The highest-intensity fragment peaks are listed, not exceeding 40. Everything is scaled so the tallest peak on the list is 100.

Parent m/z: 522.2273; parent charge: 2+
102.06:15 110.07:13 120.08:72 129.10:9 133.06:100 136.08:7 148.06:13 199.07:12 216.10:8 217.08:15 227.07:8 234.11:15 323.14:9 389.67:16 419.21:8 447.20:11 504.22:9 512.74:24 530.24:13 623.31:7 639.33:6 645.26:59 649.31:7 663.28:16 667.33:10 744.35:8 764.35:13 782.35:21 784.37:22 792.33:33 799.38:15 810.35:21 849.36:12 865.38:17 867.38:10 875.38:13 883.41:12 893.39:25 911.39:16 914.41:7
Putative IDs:
1. EDFRDFTN (prob. 0.99)
Molecular formula: C45H62N12O17 | Monoisotopic mass: 1042.4356 Da | Precursor error: +4.3 ppm | Bonds covered: 5 of 7 | Specificity: one end was not made by the enzyme | Order taken from the database: F3-D5
Fragment assignments: 102.06 (a1); 120.08 (imm F); 133.06 (y1); 216.10 (y2-18); 217.08 (a2); 227.07 (b2-18); 234.11 (y2); 323.14 (b5-18(2+)); 419.21 (internal DFR); 530.24 (b4-18); 645.26 (b5-18); 663.28 (b5); 782.35 (y6-17); 792.33 (b6-18); 799.38 (y6); 810.35 (b6); 893.39 (b7-18); 911.39 (b7); 914.41 (y7)

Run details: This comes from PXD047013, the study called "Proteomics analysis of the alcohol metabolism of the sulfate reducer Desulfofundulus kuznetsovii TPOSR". The analysed material came from Desulfofundulus sp. TPOSR. Experimental condition: strain: TPOSR (DSM 110707); genome: GCF_011393055.1; material: cells; treatment: methanol (20 mM) as electron donor; time: mid-exponential phase. Cleavage enzyme: trypsin. Spectra were recorded on Orbitrap Exploris 480 using HCD fragmentation.